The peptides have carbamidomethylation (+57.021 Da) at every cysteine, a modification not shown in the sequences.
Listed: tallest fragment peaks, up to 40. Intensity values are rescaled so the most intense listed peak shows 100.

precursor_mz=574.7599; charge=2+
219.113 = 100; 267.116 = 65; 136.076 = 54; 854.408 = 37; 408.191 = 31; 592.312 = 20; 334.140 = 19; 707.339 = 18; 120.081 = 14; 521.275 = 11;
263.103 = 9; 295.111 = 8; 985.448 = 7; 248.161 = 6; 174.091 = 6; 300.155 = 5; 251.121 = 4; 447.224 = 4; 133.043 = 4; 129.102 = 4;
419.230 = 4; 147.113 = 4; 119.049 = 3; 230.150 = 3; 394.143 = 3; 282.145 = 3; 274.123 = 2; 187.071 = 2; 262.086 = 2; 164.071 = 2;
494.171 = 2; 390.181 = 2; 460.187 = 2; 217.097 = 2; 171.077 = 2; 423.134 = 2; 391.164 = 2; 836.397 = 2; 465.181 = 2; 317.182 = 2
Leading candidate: YMFDALCTK
Confidence: near certain, 99%
Chemical formula: C51H77N11O15S2; Theoretical neutral mass: 1147.5042 Da; Error: +0.9 ppm; Share of listed intensity explained: 72%; Measured neutral mass: 1147.505 Da
Peak identities: 120.081 imm F, 129.102 y1-H2O, 133.043 imm C(cam), 136.076 imm Y, 147.113 y1, 187.071 int DA, 230.150 y2-H2O, 248.161 y2, 262.086 int CT, 263.103 int FD, 267.116 a2, 274.123 int LC, 295.111 b2, 300.155 int DAL, 334.140 int FDA, 390.181 y3-H2O, 391.164 y3-NH3, 394.143 int MFD, 408.191 y3, 447.224 int FDAL, 460.187 int DALC, 465.181 int MFDA, 521.275 y4, 592.312 y5, 707.339 y6, 836.397 y7-H2O, 854.408 y7, 985.448 y8

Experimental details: Digestion protease: trypsin. Acquired on Q Exactive.